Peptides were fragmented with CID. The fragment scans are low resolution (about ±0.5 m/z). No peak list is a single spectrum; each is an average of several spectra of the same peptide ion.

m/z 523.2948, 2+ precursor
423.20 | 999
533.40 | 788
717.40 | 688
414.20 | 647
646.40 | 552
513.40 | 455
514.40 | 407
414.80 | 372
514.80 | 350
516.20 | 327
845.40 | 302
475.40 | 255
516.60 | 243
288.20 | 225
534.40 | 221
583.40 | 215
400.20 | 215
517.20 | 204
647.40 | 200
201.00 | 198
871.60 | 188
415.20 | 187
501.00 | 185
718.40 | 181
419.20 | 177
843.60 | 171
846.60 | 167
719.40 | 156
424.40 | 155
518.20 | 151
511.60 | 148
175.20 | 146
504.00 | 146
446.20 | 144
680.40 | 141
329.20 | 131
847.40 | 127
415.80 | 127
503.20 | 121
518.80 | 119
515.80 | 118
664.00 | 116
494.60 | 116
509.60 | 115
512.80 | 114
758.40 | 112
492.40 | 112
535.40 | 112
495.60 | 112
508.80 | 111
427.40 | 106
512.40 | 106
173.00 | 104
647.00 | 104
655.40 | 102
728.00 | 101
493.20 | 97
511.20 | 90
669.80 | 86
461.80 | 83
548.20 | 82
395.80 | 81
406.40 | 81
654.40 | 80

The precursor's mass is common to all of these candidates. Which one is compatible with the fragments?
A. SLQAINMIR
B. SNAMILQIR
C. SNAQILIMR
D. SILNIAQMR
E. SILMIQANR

SLQAINMIR (A).

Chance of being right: 99%
Fragment assignments: 175.20 y1, 288.20 y2, 419.20 y3, 533.40 y4, 646.40 y5, 717.40 y6, 845.40 y7, 423.20 y7²⁺, 201.00 b2, 329.20 b3, 400.20 b4, 513.40 b5, 758.40 b7, 871.60 b8, 173.00 a2, 534.40 y4 13C, 718.40 y6 13C, 846.60 y7 13C